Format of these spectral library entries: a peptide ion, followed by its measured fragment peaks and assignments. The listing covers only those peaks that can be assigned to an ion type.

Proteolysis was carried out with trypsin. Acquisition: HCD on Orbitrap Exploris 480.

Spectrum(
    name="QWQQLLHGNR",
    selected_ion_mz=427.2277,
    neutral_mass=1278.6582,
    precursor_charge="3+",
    peakList=[(483.24,100,"y4"),(346.18,82,"y3"),(474.75,69,"y8-NH3^2"),(110.07,64,"immonium H"),(101.07,60,"a1"),(242.12,55,"y4^2"),(596.33,44,"y5"),(410.73,40,"y7-NH3^2"),(175.12,37,"y1"),(553.25,31,"b4-H2O"),(298.12,27,"b2-NH3"),(666.33,24,"b5-H2O"),(159.09,21,"immonium W"),(709.41,18,"y6"),(298.67,18,"y5^2"),(421.22,16,"precursor-H2O^3"),(779.42,16,"b6-H2O"),(355.21,14,"y6^2"),(287.15,12,"a2")]
)
Confidence: 99%

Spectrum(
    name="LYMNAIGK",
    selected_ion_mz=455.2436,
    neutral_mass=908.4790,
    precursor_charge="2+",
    peakList=[(136.08,100,"immonium Y"),(633.34,87,"y6"),(249.16,81,"a2"),(796.40,56,"y7"),(129.10,34,"y1-H2O"),(317.13,23,"internal-MNA"),(204.13,21,"y2"),(502.30,18,"y5"),(147.11,18,"y1"),(277.15,18,"b2"),(143.12,15,"internal-IG-CO"),(317.22,11,"y3"),(104.05,9,"immonium M"),(130.09,8,"y1-NH3"),(171.11,7,"internal-IG"),(388.26,7,"y4"),(246.09,5,"internal-MN")]
)
Confidence: 90%

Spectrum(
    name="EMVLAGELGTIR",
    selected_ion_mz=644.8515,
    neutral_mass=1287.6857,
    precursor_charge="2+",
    peakList=[(745.42,100,"y7"),(816.46,98,"y8"),(929.54,74,"y9"),(261.09,60,"b2"),(233.09,32,"a2"),(360.16,32,"b3"),(342.15,23,"b3-H2O"),(1028.61,17,"y10"),(175.12,16,"y1"),(446.27,14,"y4"),(559.36,14,"y5"),(185.16,13,"internal-VL-CO"),(213.16,10,"internal-VL"),(455.23,9,"b4-H2O"),(688.40,8,"y6"),(185.13,7,"internal-LA"),(243.08,7,"b2-H2O"),(102.05,6,"a1"),(157.13,5,"internal-LA-CO"),(473.24,5,"b4"),(104.05,5,"immonium M")]
)
Confidence: 99%

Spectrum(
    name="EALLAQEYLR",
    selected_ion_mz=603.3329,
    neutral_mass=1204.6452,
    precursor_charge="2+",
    peakList=[(779.40,100,"y6"),(892.49,48,"y7"),(201.09,40,"b2"),(708.37,40,"y5"),(314.17,23,"b3"),(173.09,16,"a2"),(175.12,14,"y1"),(1005.57,14,"y8"),(580.31,13,"y4"),(199.18,10,"internal-LL-CO"),(183.08,9,"b2-H2O"),(296.16,9,"b3-H2O"),(409.24,8,"b4-H2O"),(451.27,7,"y3"),(227.18,6,"internal-LL"),(185.13,6,"internal-AL"),(102.05,5,"a1"),(762.38,4,"y6-NH3"),(288.20,4,"y2"),(691.34,4,"y5-NH3"),(157.13,3,"internal-AL-CO"),(101.07,3,"immonium Q"),(136.08,3,"immonium Y"),(427.25,3,"b4"),(200.10,2,"internal-AQ"),(690.36,2,"y5-H2O"),(480.28,2,"b5-H2O")]
)
Confidence: 99%

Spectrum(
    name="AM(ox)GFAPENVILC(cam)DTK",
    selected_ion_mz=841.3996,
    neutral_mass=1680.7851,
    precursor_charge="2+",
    peakList=[(1188.59,100,"y10"),(1259.63,34,"y11"),(395.17,27,"a4"),(1463.72,24,"y13"),(219.08,20,"b2"),(276.10,18,"b3"),(636.30,16,"y5"),(430.21,16,"b5-CH4SO"),(423.17,15,"b4"),(466.21,15,"a5"),(523.21,14,"y4"),(494.20,14,"b5"),(749.39,13,"y6"),(962.50,7,"y8"),(248.16,7,"y2"),(594.80,6,"y10^2"),(129.10,6,"y1-H2O"),(352.13,6,"internal-M(ox)GF"),(155.08,5,"b2-CH4SO"),(120.08,5,"immonium F"),(440.21,4,"internal-PENV"),(848.44,4,"y7"),(363.18,4,"y3"),(205.06,4,"internal-M(ox)G"),(147.11,4,"y1"),(1406.68,4,"y12")]
)
Confidence: 99%